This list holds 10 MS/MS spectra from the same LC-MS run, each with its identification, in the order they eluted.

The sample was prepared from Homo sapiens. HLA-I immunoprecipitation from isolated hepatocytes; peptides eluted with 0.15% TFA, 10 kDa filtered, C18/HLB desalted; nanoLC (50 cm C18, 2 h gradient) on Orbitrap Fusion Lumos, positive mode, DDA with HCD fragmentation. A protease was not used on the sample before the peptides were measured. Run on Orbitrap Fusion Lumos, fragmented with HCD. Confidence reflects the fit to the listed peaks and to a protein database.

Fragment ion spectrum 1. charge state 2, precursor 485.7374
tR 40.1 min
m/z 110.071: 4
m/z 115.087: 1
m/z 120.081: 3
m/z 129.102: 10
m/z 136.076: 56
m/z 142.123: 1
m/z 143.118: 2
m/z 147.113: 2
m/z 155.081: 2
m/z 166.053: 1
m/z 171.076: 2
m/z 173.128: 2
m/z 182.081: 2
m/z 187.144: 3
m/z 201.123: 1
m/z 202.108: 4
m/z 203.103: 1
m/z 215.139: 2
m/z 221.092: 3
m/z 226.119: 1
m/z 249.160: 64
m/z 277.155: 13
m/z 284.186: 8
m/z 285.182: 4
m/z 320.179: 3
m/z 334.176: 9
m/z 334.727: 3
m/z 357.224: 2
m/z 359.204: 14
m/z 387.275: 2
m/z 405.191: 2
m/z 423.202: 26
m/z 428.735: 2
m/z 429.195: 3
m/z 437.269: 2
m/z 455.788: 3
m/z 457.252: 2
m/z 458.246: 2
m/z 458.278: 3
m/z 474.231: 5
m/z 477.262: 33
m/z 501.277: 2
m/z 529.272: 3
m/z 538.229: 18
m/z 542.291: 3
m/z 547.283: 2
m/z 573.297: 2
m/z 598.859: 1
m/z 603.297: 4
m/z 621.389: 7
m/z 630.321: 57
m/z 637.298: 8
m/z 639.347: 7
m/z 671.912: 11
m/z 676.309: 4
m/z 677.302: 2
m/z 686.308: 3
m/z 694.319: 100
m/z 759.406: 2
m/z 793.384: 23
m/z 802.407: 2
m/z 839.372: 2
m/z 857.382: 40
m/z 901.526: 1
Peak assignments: 166.053 = y1 +M[Oxidation] | 423.202 = y3 +TR | 538.229 = y4 +D | 637.298 = y5 +V | 694.319 = y6 +G | 857.382 = y7 +Y | 429.195 = y7++ | 277.155 = b2 +IY | 334.176 = b3 +G | 359.204 = y3-CH4SO | 405.191 = y3-H2O | 474.231 = y4-CH4SO | 573.297 = y5-CH4SO | 630.321 = y6-CH4SO | 676.309 = y6-H2O | 793.384 = y7-CH4SO | 839.372 = y7-H2O | 249.160 = a2 | 221.092 = internal-YG | 136.076 = immonium Y
ID: IYGVDTRM[Oxidation] [0.99]
Modifications: oxidation on M8
Formula: C41H67N11O14S
Matched intensity: 74%

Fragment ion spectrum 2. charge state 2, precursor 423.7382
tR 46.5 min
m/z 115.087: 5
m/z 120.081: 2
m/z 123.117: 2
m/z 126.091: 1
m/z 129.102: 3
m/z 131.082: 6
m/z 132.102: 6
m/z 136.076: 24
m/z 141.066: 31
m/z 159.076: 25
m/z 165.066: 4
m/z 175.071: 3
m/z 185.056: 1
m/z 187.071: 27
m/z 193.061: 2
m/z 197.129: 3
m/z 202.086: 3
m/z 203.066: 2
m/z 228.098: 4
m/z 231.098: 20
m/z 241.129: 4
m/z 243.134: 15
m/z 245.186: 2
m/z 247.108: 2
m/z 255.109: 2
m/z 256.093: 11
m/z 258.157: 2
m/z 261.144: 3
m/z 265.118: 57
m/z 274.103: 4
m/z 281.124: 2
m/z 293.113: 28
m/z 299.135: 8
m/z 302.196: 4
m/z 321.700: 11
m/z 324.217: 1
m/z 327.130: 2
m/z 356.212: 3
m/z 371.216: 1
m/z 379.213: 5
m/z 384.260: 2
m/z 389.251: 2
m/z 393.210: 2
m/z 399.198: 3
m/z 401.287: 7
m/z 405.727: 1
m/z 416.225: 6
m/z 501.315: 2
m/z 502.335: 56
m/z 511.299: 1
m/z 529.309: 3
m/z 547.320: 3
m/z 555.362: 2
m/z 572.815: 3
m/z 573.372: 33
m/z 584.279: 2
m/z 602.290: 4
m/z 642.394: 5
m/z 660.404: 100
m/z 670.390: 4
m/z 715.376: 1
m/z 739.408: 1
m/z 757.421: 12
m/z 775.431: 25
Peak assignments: 132.102 = y1 +L | 245.186 = y2 +L | 401.287 = y3 +R | 502.335 = y4 +T | 573.372 = y5 +A | 660.404 = y6 +S | 775.431 = y7 +D | 187.071 = b2 +AD | 274.103 = b3 +S | 602.290 = b6 +ATR | 715.376 = b7 +L | 384.260 = y3-NH3 | 555.362 = y5-H2O | 642.394 = y6-H2O | 321.700 = y6-H2O++ | 757.421 = y7-H2O | 379.213 = y7-H2O++ | 256.093 = b3-H2O | 327.130 = b4-H2O | 584.279 = b6-H2O | 159.076 = a2 | 175.071 = internal-DS-CO | 185.056 = internal-DS-H2O | 203.066 = internal-DS | 258.157 = internal-TR | 416.225 = internal-SATR
ID: ADSATRLL [0.99]
Modifications: none
Formula: C35H63N11O13
Matched intensity: 57%

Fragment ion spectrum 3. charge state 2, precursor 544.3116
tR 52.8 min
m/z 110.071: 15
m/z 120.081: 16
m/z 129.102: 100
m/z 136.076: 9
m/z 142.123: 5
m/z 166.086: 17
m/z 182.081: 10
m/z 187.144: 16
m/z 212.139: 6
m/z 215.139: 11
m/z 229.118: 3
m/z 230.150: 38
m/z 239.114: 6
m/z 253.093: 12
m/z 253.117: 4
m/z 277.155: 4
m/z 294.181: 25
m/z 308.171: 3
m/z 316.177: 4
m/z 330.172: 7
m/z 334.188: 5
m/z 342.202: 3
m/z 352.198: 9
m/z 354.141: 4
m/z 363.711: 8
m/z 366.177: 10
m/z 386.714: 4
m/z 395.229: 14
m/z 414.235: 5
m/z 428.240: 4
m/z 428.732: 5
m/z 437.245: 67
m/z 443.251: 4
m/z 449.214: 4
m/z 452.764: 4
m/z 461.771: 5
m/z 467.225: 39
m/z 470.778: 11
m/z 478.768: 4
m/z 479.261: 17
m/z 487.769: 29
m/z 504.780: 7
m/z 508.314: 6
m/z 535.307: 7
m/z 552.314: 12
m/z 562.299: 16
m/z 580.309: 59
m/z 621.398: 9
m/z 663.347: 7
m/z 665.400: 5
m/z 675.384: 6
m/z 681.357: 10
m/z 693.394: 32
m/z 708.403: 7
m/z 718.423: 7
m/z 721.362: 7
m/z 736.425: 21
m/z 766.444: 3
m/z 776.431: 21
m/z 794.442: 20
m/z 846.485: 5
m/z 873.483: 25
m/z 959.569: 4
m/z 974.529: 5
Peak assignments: 166.086 = y1 +F | 294.181 = y2 +K | 395.229 = y3 +T | 508.314 = y4 +I | 621.398 = y5 +I | 736.425 = y6 +D | 873.483 = y7 +H | 437.245 = y7++ | 974.529 = y8 +T | 487.769 = y8++ | 215.139 = b2 +LT | 352.198 = b3 +H | 467.225 = b4 +D | 580.309 = b5 +I | 693.394 = b6 +I | 794.442 = b7 +T | 461.771 = b8++ +K | 277.155 = y2-NH3 | 428.240 = y7-H2O++ | 428.732 = y7-NH3++ | 478.768 = y8-H2O++ | 334.188 = b3-H2O | 449.214 = b4-H2O | 562.299 = b5-H2O | 675.384 = b6-H2O | 776.431 = b7-H2O | 452.764 = b8-H2O++ | 187.144 = a2 | 552.314 = a5 | 665.400 = a6 | 766.444 = a7 | 535.307 = precursor-H2O++ | 212.139 = internal-TK-H2O | 229.118 = internal-DI | 230.150 = internal-TK | 239.114 = internal-TH | 253.093 = internal-HD | 342.202 = internal-DII | 354.141 = internal-THD | 366.177 = internal-HDI | 443.251 = internal-DIIT | 479.261 = internal-HDII | 110.071 = immonium H | 120.081 = immonium F
ID: LTHDIITKF [0.99]
Modifications: none
Formula: C51H82N12O14
Matched intensity: 75%

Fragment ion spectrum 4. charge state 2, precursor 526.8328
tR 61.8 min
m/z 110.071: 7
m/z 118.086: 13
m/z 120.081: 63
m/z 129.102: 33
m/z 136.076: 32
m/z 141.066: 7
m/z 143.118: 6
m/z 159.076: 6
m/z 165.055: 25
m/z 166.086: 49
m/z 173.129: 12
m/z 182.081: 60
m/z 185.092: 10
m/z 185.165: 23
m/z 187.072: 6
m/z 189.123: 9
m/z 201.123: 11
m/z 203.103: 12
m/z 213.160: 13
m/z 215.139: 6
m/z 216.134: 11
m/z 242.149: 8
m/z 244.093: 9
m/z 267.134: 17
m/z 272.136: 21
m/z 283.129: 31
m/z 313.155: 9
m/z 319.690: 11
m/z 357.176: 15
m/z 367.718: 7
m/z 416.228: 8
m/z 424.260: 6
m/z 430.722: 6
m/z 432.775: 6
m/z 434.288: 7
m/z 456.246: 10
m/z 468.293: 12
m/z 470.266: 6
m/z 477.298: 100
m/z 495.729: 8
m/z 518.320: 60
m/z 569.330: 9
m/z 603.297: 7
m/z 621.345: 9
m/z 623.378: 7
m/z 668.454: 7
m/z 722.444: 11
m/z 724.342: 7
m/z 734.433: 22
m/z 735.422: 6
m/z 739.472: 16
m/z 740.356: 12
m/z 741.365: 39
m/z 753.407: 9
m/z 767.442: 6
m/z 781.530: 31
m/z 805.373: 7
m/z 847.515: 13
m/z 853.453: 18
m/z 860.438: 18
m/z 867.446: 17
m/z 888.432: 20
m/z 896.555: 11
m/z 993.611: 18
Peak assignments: 118.086 = y1 +V | 189.123 = y2 +A | 781.530 = y7 | 896.555 = y8 +D | 272.136 = b2 +RD | 319.690 = b5++ +LPR | 432.775 = b7++ +LL | 468.293 = b8++ +A | 621.345 = b5-NH3 | 734.433 = b6-NH3 | 367.718 = b6-NH3++ | 847.515 = b7-NH3 | 424.260 = b7-NH3++ | 518.320 = precursor-NH3++
ID: RDLPRLLAV [0.99]
Modifications: none
Formula: C47H85N15O12
Matched intensity: 21%
Likely interfering peptide: ADNARVNFF/2 at m/z 527.26, with 166.086 = y1 | 187.072 = b2 | 313.155 = y2 | 741.365 = b7 | 753.407 = y6 | 867.446 = y7 | 888.432 = b8

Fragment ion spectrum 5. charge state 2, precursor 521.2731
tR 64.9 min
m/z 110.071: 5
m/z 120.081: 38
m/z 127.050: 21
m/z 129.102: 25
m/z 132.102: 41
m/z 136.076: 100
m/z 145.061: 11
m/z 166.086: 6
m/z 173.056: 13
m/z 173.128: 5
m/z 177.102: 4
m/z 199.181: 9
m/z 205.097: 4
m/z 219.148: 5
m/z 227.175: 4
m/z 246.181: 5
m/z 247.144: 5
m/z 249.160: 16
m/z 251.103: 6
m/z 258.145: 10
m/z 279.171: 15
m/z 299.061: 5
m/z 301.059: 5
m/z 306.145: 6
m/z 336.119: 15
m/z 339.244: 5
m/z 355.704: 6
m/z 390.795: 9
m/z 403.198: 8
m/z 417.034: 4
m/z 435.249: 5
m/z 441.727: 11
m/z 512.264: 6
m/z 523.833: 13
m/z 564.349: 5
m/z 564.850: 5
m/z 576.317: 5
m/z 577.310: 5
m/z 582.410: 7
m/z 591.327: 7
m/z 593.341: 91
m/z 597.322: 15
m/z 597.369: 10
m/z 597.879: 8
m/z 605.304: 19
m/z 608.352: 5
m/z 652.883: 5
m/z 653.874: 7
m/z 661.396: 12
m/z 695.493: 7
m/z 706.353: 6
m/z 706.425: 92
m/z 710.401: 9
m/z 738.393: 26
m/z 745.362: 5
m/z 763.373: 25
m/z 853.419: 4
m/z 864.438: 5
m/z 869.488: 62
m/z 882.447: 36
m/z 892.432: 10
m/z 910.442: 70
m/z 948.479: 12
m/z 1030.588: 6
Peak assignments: 132.102 = y1 +I | 279.171 = y2 +F | 593.341 = y5 +RTG | 706.425 = y6 +I | 869.488 = y7 +Y | 435.249 = y7++ | 173.056 = b2 +GD | 336.119 = b3 +Y | 605.304 = b5 +IR | 706.353 = b6 +T | 763.373 = b7 +G | 910.442 = b8 +F | 576.317 = y5-NH3 | 745.362 = b7-H2O | 892.432 = b8-H2O | 145.061 = a2 | 577.310 = a5 | 882.447 = a8 | 512.264 = precursor-H2O++ | 177.102 = internal-GF-CO | 205.097 = internal-GF | 306.145 = internal-TGF | 120.081 = immonium F | 136.076 = immonium Y
ID: GDYIRTGFI [0.99]
Modifications: none
Formula: C48H72N12O14
Matched intensity: 67%

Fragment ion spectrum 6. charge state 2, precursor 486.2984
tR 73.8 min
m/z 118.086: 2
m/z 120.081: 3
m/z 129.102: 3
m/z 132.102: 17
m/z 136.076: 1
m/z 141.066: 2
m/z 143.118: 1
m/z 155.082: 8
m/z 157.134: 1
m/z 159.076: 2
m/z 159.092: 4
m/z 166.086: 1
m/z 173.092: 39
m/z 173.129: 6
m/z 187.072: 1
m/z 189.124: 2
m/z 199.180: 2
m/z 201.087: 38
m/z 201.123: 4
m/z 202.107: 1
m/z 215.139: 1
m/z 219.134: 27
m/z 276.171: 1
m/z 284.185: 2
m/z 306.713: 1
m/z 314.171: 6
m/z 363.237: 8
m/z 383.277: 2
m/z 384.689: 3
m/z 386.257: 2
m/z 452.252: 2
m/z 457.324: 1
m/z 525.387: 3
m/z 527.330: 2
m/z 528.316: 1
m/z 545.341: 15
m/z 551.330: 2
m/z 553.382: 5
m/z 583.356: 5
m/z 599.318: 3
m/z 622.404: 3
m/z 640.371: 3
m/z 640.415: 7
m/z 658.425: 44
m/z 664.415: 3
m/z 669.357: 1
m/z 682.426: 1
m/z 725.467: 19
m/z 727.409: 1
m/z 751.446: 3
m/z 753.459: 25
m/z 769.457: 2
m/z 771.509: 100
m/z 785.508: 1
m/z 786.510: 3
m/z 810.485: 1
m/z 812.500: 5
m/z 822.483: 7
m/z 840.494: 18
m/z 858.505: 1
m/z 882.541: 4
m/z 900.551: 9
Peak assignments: 132.102 = y1 +L | 219.134 = y2 +S | 545.341 = y5 +RGL | 658.425 = y6 +L | 771.509 = y7 +L | 386.257 = y7++ | 900.551 = y8 +E | 201.087 = b2 +AE | 314.171 = b3 +L | 583.356 = b5 +LR | 753.459 = b7 +GL | 840.494 = b8 +S | 201.123 = y2-H2O | 527.330 = y5-H2O | 528.316 = y5-NH3 | 640.415 = y6-H2O | 882.541 = y8-H2O | 822.483 = b8-H2O | 173.092 = a2 | 725.467 = a7 | 812.500 = a8 | 383.277 = internal-LLR
ID: AELLRGLSL [0.99]
Modifications: none
Formula: C43H78N12O13
Matched intensity: 80%

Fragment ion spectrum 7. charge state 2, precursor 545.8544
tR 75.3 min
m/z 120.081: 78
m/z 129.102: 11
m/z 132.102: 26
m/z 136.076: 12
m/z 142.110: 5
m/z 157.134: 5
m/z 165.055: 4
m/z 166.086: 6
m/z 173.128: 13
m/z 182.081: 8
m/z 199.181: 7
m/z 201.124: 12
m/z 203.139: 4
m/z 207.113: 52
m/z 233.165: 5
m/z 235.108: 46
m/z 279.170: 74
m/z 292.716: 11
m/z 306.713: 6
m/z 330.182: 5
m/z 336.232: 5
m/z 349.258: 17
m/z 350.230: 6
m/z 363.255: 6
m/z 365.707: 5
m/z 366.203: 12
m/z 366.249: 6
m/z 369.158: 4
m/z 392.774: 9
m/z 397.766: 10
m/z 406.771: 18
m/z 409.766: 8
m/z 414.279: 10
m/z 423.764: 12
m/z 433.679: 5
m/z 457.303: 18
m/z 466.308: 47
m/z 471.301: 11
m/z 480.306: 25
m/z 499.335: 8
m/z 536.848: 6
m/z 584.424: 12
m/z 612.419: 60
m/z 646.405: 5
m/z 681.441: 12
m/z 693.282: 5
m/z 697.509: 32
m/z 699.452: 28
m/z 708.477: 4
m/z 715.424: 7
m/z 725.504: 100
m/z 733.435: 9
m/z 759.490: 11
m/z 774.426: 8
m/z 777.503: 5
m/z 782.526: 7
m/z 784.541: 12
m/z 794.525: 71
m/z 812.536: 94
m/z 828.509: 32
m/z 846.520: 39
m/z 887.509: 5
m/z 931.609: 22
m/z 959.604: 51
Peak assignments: 132.102 = y1 +L | 279.170 = y2 +F | 366.203 = y3 +S | 499.335 = b4 | 612.419 = b5 +I | 306.713 = b5++ | 725.504 = b6 +I | 363.255 = b6++ | 812.536 = b7 +S | 406.771 = b7++ | 959.604 = b8 +F | 480.306 = b8++ | 708.477 = b6-NH3 | 794.525 = b7-H2O | 397.766 = b7-H2O++ | 471.301 = b8-H2O++ | 584.424 = a5 | 697.509 = a6 | 784.541 = a7 | 931.609 = a8 | 536.848 = precursor-H2O++ | 173.128 = internal-IS-CO | 201.124 = internal-IS | 207.113 = internal-SF-CO | 235.108 = internal-SF | 120.081 = immonium F
ID: KRTLIISFL [0.99]
Modifications: none
Formula: C52H91N13O12
Matched intensity: 68%

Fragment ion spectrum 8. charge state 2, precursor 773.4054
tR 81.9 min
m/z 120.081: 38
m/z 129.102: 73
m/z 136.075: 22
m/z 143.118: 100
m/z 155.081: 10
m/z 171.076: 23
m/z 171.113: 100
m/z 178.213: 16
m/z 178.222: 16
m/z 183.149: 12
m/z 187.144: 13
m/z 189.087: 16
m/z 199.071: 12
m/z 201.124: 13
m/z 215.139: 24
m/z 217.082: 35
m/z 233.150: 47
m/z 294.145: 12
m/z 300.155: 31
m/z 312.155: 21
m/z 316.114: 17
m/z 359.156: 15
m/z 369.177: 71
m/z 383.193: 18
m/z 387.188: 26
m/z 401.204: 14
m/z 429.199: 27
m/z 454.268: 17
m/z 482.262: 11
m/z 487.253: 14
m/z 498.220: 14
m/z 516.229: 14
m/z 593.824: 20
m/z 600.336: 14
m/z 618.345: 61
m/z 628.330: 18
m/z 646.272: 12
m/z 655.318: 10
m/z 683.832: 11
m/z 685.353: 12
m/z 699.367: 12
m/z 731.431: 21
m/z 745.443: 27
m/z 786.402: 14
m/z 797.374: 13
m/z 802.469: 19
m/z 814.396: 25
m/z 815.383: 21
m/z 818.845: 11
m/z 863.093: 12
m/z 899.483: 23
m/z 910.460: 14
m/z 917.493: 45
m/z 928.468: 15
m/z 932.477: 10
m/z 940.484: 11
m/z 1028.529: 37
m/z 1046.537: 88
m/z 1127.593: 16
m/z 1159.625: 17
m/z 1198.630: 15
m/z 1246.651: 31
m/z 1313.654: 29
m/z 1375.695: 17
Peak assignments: 233.150 = y2 +TI | 618.345 = y6 | 731.431 = y7 +L | 802.469 = y8 +A | 917.493 = y9 +D | 1046.537 = y10 +E | 1159.625 = y11 +I | 1246.651 = y12 +S | 1375.695 = y13 +E | 171.113 = b2 +AV | 300.155 = b3 +E | 387.188 = b4 +S | 815.383 = b8 | 928.468 = b9 +L | 1127.593 = b11 +KA | 1198.630 = b12 +A | 1313.654 = b13 +D | 215.139 = y2-H2O | 401.204 = y4-H2O | 600.336 = y6-H2O | 899.483 = y9-H2O | 1028.529 = y10-H2O | 369.177 = b4-H2O | 482.262 = b5-H2O | 797.374 = b8-H2O | 910.460 = b9-H2O | 143.118 = a2 | 189.087 = internal-ES-CO | 199.071 = internal-ES-H2O | 201.124 = internal-SI | 217.082 = internal-ES | 316.114 = internal-EDA | 359.156 = internal-AADT | 429.199 = internal-IEDA
ID: AVESIEDALKAADTI [0.99]
Modifications: none
Formula: C66H112N16O26
Matched intensity: 66%

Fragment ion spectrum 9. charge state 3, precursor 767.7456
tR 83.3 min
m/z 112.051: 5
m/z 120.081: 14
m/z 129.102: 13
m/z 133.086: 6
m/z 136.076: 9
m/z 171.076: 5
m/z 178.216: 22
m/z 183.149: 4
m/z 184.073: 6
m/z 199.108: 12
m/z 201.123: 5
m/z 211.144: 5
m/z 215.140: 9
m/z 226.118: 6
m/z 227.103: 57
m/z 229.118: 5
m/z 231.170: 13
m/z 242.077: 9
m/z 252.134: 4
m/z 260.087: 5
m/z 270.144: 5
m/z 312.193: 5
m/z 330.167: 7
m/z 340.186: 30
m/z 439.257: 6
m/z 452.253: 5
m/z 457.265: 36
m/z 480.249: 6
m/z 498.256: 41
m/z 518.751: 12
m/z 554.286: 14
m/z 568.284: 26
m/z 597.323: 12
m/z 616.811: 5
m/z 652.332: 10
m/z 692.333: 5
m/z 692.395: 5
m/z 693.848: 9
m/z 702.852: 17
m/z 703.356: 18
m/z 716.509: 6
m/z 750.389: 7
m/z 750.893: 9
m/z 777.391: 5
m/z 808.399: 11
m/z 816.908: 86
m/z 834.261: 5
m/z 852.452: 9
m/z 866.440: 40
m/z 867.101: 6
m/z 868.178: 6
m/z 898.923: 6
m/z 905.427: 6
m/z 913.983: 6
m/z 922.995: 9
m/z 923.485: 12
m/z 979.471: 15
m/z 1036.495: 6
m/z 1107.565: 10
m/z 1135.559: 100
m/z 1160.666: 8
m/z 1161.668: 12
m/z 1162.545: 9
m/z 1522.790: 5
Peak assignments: 231.170 = y2 +IV | 457.265 = y4 +PE | 979.471 = b9 | 1036.495 = b10 +G | 518.751 = b10++ | 1135.559 = b11 +V | 568.284 = b11++ | 616.811 = b12++ +P | 652.332 = b13++ +A | 702.852 = b14++ +T | 816.908 = b16++ +ID | 866.440 = b17++ +V | 922.995 = b18++ +L | 439.257 = y4-H2O | 184.073 = b2-H2O | 693.848 = b14-H2O++ | 750.389 = b15-H2O++ | 808.399 = b16-NH3++ | 913.983 = b18-H2O++ | 1107.565 = a11 | 183.149 = internal-LP-CO | 199.108 = internal-PE-CO | 201.123 = internal-LD-CO | 211.144 = internal-LP | 215.140 = internal-TI | 227.103 = internal-PE | 229.118 = internal-LD | 252.134 = internal-PAT-H2O | 270.144 = internal-PAT | 330.167 = internal-TID | 340.186 = internal-LPE | 498.256 = internal-PATID | 597.323 = internal-PATIDV | 703.356 = b14++ isotope | 750.893 = b15-H2O++ isotope
ID: SNHGARQLDGVPATIDVLPEIV [0.90]
Modifications: none
Formula: C100H165N29O33
Matched intensity: 74%

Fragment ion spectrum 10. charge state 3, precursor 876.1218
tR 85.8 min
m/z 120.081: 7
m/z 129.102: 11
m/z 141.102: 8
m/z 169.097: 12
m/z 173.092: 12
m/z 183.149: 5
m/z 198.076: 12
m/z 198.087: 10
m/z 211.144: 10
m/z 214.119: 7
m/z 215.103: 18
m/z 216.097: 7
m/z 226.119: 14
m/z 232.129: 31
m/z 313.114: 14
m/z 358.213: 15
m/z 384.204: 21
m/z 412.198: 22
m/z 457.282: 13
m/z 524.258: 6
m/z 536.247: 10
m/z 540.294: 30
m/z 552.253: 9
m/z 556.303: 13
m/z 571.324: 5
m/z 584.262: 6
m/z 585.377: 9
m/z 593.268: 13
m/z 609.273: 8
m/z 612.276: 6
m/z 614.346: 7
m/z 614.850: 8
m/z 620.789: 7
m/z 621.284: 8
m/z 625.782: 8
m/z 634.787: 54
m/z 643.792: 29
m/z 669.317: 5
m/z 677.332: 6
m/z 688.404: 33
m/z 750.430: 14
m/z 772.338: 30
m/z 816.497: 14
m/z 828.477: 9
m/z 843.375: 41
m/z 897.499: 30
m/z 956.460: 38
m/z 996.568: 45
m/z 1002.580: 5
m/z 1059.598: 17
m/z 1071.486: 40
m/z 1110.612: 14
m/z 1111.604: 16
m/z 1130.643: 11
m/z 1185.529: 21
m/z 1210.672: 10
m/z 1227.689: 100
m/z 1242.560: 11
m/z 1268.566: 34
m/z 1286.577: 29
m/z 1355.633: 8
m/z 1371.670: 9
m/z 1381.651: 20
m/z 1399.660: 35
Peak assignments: 232.129 = y2 +NV | 688.404 = y6 | 816.497 = y7 +K | 1002.580 = y8 +W | 1059.598 = y9 +G | 1130.643 = y10 +A | 1227.689 = y11 +P | 614.346 = y11++ | 173.092 = b2 +TA | 552.253 = b5 +QNH | 609.273 = b6 +G | 772.338 = b7 +Y | 843.375 = b8 +A | 956.460 = b9 +L | 1071.486 = b10 +D | 536.247 = b10++ | 1185.529 = b11 +N | 593.268 = b11++ | 1286.577 = b12 +T | 643.792 = b12++ | 1399.660 = b13 +L | 214.119 = y2-H2O | 215.103 = y2-NH3 | 1210.672 = y11-NH3 | 584.262 = b11-H2O++ | 1268.566 = b12-H2O | 634.787 = b12-H2O++ | 1381.651 = b13-H2O | 524.258 = a5 | 1371.670 = a13 | 141.102 = internal-PA-CO | 169.097 = internal-PA | 183.149 = internal-LP-CO | 198.087 = internal-NT-H2O | 211.144 = internal-LP | 216.097 = internal-NT | 226.119 = internal-PAG | 358.213 = internal-PLF | 412.198 = internal-PAGW | 457.282 = internal-PLFV | 540.294 = internal-PAGWK | 571.324 = internal-PLFVN | 120.081 = immonium F | 614.850 = y11++ isotope
ID: TAQNHGYALDNTLPAGWKPLFVNV [0.99]
Modifications: none
Formula: C121H180N32O34
Matched intensity: 76%